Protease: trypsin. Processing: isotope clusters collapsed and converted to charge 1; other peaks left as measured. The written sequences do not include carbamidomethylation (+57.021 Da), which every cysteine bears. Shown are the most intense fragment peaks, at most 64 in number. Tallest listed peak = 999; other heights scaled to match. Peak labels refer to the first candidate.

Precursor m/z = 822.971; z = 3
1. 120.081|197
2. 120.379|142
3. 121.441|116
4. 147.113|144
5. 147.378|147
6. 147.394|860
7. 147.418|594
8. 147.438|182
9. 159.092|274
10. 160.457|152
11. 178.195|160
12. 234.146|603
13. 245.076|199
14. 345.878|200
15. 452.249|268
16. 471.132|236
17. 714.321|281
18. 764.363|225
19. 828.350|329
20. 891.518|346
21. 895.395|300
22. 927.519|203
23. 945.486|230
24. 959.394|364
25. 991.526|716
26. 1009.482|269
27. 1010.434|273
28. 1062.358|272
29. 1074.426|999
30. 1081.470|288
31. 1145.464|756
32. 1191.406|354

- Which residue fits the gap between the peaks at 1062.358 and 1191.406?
  The gap amounts to 129.048; the matching residue is glutamate (E) at residue mass 129.043.

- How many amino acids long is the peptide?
  21 residues.

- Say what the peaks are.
  147.11 -> y1 | 234.15 -> y2 | 452.25 -> y4 | 714.32 -> y6 | 828.35 -> y7 | 959.39 -> y8 | 1074.43 -> y9 | 1145.46 -> y10 | 1062.36 -> b9 | 1191.41 -> b10 | 895.40 -> y8-CH4SO | 245.08 -> int. DE | 120.08 -> imm F | 159.09 -> imm W

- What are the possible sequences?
  1) WQDEDESGDEMADMNDM[Oxidation]FASK - 98%

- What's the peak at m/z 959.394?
  The signal at m/z 959.394 corresponds to y8, namely the last 8 residues (MNDMFASK), charge 1+.

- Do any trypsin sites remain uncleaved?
  None were missed.